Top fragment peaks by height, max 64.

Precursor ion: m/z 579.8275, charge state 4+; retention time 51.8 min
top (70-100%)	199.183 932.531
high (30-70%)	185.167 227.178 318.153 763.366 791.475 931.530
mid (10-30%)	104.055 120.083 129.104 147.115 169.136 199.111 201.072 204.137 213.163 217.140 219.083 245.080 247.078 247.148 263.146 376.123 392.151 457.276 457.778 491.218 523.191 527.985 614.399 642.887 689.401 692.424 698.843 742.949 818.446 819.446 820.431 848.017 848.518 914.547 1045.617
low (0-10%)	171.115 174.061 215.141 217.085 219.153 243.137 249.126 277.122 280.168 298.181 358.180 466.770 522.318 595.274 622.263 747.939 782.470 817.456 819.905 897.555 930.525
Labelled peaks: imm(M) (104.055), imm(F) (120.083), y1-H2O (129.104), y1 (147.115), a2 (219.083), b2 (247.078), int PTV-H2O (280.168), int PTV (298.181), b3 (376.123), int DEF (392.151), y9²⁺ (457.778), int DEFV (491.218), b4 (523.191), y15³⁺ (527.985), y6 (614.399), b5 (622.263), y12²⁺ (642.887), y13²⁺ (692.424), y14²⁺ (742.949), y15-H2O²⁺ (782.470), y15²⁺ (791.475), y16²⁺ (848.017), y16²⁺ 13C (848.518), y17²⁺ (897.555), y9 (914.547)
Candidates:
#1 MDEFVLPTVIEKDGKPVATVK, very high
Modified residues: none | Formula: C105H174N24O32S | Theoretical neutral mass: 2315.2447 Da | Mass error: +15.6 ppm | Intensity explained: 39% | Bonds covered: 11 of 20 | Protein: 2,3-bisphosphoglycerate-independent phosphoglycerate mutase (gpmI, A0AAW9K1F3) | Protein positions: 229-249 | Precursor neutral mass: 2315.281 Da | Order not fixed by the main ion series: M1-D2, I10-K12, D13-K15, P16-V20

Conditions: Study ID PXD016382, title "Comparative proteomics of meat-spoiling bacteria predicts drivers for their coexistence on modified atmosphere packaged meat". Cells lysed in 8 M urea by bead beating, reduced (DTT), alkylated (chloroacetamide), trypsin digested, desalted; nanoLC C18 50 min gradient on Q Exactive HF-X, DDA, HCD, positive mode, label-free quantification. Experimental condition: material: bacterial cells; medium: meat simulation medium; time: exponential growth phase. Protease for the digest: trypsin. MS/MS on Q Exactive HF-X, fragmentation by HCD.